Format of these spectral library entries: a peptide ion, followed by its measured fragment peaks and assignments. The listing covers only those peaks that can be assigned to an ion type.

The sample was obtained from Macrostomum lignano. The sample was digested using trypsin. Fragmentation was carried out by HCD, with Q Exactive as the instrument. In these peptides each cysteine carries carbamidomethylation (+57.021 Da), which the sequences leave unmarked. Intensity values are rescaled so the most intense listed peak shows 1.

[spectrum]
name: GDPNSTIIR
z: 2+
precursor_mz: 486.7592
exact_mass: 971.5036
mass/charge | I(rel) | label
703.410 | 1.00 | y(6)
589.368 | 0.96 | y(5)
175.119 | 0.72 | y(1)
400.735 | 0.56 | y(7)++
502.335 | 0.38 | y(4)
800.464 | 0.36 | y(7)
401.286 | 0.35 | y(3)
392.222 | 0.35 | y(7)-NH3++
288.203 | 0.33 | y(2)
686.387 | 0.31 | y(6)-NH3
391.728 | 0.19 | y(7)-H2O++
271.176 | 0.15 | y(2)-NH3
299.135 | 0.15 | internal PNS
145.061 | 0.10 | a(2)
173.056 | 0.09 | b(2)
400.181 | 0.06 | internal PNST
158.092 | 0.06 | y(1)-NH3
Match probability: 99%

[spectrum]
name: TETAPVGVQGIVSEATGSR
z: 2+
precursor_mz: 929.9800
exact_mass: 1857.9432
mass/charge | I(rel) | label
231.098 | 1.00 | b(2)
314.135 | 0.96 | b(3)-H2O
1104.565 | 0.79 | y(11)
169.134 | 0.77 | internal PV-CO
976.507 | 0.76 | y(10)
1260.656 | 0.71 | y(13)
1456.776 | 0.71 | y(15)
332.145 | 0.59 | b(3)
806.401 | 0.52 | y(8)
385.172 | 0.51 | b(4)-H2O
254.150 | 0.46 | internal PVG
197.129 | 0.44 | internal PV
203.103 | 0.44 | a(2)
353.218 | 0.42 | internal PVGV
729.393 | 0.42 | y(15)++ isotope
728.892 | 0.40 | y(15)++
707.332 | 0.38 | y(7)
491.258 | 0.26 | y(5)
175.119 | 0.19 | y(1)
481.277 | 0.18 | internal PVGVQ
1203.636 | 0.18 | y(12)
1087.547 | 0.16 | y(11)-NH3
420.220 | 0.16 | y(4)
403.182 | 0.15 | b(4)
620.301 | 0.14 | y(6)
319.172 | 0.14 | y(3)
213.087 | 0.14 | b(2)-H2O
169.097 | 0.13 | internal AP
288.119 | 0.13 | internal SEA
919.488 | 0.12 | y(9)
1359.720 | 0.12 | y(14)
173.092 | 0.09 | internal TA
101.071 | 0.08 | imm(Q)
1086.548 | 0.08 | y(11)-H2O
141.102 | 0.07 | internal AP-CO
299.171 | 0.07 | internal QGI
482.223 | 0.07 | b(5)-H2O
500.234 | 0.07 | b(5)
155.081 | 0.06 | internal TA-H2O
737.381 | 0.06 | b(8)-H2O
228.134 | 0.06 | internal VQ
359.155 | 0.06 | internal EATG
581.292 | 0.06 | b(6)-H2O
538.297 | 0.06 | internal PVGVQG
Match probability: 99%

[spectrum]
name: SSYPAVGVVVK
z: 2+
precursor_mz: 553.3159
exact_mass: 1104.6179
mass/charge | I(rel) | label
136.076 | 1.00 | imm(Y)
129.102 | 0.25 | y(1)-H2O
768.499 | 0.23 | y(8)
384.753 | 0.20 | y(8)++
424.256 | 0.12 | internal PAVGV
523.325 | 0.11 | internal PAVGVV
147.113 | 0.09 | y(1)
600.408 | 0.09 | y(6)
671.446 | 0.09 | y(7)
325.187 | 0.08 | internal PAVG
320.124 | 0.07 | b(3)-H2O
501.340 | 0.06 | y(5)
130.086 | 0.06 | y(1)-NH3
268.166 | 0.06 | internal PAV
147.076 | 0.05 | a(2)
256.165 | 0.05 | internal VGV
246.181 | 0.04 | y(2)
355.234 | 0.04 | internal VGVV
345.250 | 0.04 | y(3)
175.072 | 0.04 | b(2)
Match probability: 99%

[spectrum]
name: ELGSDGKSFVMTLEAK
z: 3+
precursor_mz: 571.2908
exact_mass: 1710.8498
mass/charge | I(rel) | label
129.102 | 1.00 | y(1)-H2O
215.139 | 0.95 | a(2)
120.081 | 0.94 | imm(F)
218.150 | 0.47 | y(2)
692.366 | 0.33 | y(6)
561.324 | 0.31 | y(5)
225.124 | 0.30 | b(2)-H2O
147.113 | 0.27 | y(1)
186.124 | 0.22 | internal GK
329.182 | 0.22 | y(3)-H2O
460.277 | 0.21 | y(4)
347.193 | 0.19 | y(3)
104.053 | 0.18 | imm(M)
243.134 | 0.17 | b(2)
102.055 | 0.15 | a(1)
130.086 | 0.15 | y(1)-NH3
1025.536 | 0.13 | y(9)
756.351 | 0.11 | b(8)-H2O
791.435 | 0.09 | y(7)
903.416 | 0.08 | b(9)-H2O
117.066 | 0.08 | internal GS-CO
344.181 | 0.08 | internal TLE
200.139 | 0.08 | y(2)-H2O
735.368 | 0.08 | y(14)++
207.113 | 0.08 | internal SF-CO
938.498 | 0.07 | y(8)
201.123 | 0.07 | y(2)-NH3
145.061 | 0.07 | internal GS
475.220 | 0.06 | internal MTLE
235.107 | 0.05 | internal SF
Match probability: 99%